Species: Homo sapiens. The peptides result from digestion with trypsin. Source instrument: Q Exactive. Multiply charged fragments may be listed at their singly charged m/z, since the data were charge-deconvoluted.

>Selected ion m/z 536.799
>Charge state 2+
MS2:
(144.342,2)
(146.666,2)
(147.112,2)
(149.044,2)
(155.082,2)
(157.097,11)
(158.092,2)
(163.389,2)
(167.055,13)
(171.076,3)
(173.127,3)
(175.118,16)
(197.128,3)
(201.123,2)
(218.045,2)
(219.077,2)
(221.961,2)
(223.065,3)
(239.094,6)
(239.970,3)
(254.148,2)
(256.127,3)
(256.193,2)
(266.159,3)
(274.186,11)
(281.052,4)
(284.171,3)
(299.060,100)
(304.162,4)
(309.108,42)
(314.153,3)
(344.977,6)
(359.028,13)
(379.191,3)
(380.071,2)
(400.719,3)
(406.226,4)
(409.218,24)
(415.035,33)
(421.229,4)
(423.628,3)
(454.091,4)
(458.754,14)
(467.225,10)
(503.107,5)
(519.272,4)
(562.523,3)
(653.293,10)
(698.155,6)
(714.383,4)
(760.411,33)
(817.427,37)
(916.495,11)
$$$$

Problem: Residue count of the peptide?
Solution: The peptide has 10 residues.

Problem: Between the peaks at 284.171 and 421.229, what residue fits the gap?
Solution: Spacing 137.058 -> histidine (H), residue mass 137.059.

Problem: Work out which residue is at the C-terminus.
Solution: K, lysine.

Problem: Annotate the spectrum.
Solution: 147.112 [y1] | 157.097 [b2] | 254.148 [int(VGP)] | 266.159 [y2-H2O] | 284.171 [y2] | 409.218 [y7(2+)] | 421.229 [y3] | 458.754 [y8(2+)] | 760.411 [y6] | 817.427 [y7] | 916.495 [y8]

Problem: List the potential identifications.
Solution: GVVGPELHHK
Conf.: very strong, 99%
Also possible: none close

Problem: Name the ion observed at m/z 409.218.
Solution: m/z 409.218 is labelled y7(2+), which refers to the last 7 residues (GPELHHK), charge 2+.

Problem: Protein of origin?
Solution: Plectin (PLEC, Q15149), residues 2894 to 2903.